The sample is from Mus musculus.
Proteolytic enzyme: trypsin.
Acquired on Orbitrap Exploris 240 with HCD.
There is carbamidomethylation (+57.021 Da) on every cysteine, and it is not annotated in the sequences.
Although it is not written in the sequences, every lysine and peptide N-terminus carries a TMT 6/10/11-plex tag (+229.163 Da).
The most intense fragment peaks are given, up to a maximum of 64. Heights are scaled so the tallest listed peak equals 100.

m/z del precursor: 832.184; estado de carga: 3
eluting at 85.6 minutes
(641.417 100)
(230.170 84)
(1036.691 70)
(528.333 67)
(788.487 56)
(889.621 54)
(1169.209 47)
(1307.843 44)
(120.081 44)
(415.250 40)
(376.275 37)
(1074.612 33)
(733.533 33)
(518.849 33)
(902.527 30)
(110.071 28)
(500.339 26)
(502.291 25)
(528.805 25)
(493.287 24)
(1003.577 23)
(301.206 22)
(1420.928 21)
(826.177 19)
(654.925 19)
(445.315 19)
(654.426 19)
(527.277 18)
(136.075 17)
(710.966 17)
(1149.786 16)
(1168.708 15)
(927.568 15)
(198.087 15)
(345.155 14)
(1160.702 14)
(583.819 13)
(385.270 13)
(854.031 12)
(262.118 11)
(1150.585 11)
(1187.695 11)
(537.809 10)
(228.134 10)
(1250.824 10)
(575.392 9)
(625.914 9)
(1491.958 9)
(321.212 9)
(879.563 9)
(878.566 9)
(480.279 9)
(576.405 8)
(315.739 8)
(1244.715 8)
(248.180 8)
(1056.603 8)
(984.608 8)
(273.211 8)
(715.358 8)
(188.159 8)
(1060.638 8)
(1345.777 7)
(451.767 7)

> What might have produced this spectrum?
ANIIFNTALGTIFGVKK [almost certain, 99%]

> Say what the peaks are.
641.417 → b4
230.170 → cleaved tag
1036.691 → y5
528.333 → b3
788.487 → b5
889.621 → y4
1307.843 → y8
120.081 → immonium F
415.250 → b2
376.275 → y1
1074.612 → b8
733.533 → y2
518.849 → y5++
902.527 → b6
500.339 → a3
1003.577 → b7
301.206 → b1
1420.928 → y9
826.177 → precursor-H2O+++
654.925 → y8++ iso1
445.315 → y4++
654.426 → y8++
710.966 → y9++
927.568 → y13++
854.031 → y12++
262.118 → internal FN
1187.695 → b9
228.134 → internal NI
1250.824 → y7
575.392 → y6++
625.914 → y7++
1491.958 → y10
1244.715 → b10
1056.603 → b8-H2O
273.211 → a1
1345.777 → b11

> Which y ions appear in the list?
y1, y2, y4, y5, y6, y7, y8, y9, y10, y12 and y13.

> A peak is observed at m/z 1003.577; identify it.
At m/z 1003.577: b7, corresponding to the first 7 residues (ANIIFNT), charge 1+.

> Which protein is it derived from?
Sulfide:quinone oxidoreductase, mitochondrial (Sqor, Q9R112), residues 225 to 241.

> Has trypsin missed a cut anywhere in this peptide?
1 altogether: after K16.